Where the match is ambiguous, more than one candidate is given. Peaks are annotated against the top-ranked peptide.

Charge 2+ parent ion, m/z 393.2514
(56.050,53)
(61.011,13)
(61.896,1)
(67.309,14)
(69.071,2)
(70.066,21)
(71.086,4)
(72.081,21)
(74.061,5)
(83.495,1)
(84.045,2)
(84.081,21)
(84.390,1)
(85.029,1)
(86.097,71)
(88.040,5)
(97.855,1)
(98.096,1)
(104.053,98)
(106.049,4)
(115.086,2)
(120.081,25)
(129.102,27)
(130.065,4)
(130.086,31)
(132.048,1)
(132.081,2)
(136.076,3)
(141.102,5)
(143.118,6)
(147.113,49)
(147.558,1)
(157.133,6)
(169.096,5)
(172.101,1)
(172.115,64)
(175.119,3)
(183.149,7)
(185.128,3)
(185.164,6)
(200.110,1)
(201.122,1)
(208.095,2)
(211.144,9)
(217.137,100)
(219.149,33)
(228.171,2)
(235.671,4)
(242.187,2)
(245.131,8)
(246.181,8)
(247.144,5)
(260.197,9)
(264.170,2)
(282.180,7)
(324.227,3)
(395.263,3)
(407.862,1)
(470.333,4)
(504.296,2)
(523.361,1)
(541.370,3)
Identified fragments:
  147.113 y1
  260.197 y2
  470.333 y4
  235.671 y4^2
  541.370 y5
  245.131 b2
  129.102 y1-H2O
  130.086 y1-NH3
  242.187 y2-H2O
  217.137 a2
  141.102 internal AP-CO
  157.133 internal IA-CO
  169.096 internal AP
  183.149 internal PI-CO
  185.128 internal IA
  211.144 internal PI
  282.180 internal IAP
  324.227 internal PIL
  395.263 internal IAPI
  70.066 immonium P
  84.081 immonium K-NH3
  86.097 immonium L/I
  104.053 immonium M
Assignment: MIAPILK - probable, 85%
Share of listed intensity explained: 62% | Backbone bonds with an ion: 4 of 6 | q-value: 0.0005 | Neutral mass: 784.488 Da | Order not shown by the fragments: M1-I2, P4-I5

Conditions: The sample was prepared from Priestia megaterium NBRC 15308 = ATCC 14581. The sample: strain: NBRC 15308 (ATCC 14581). Protease for the digest: trypsin. Data were collected on Q Exactive.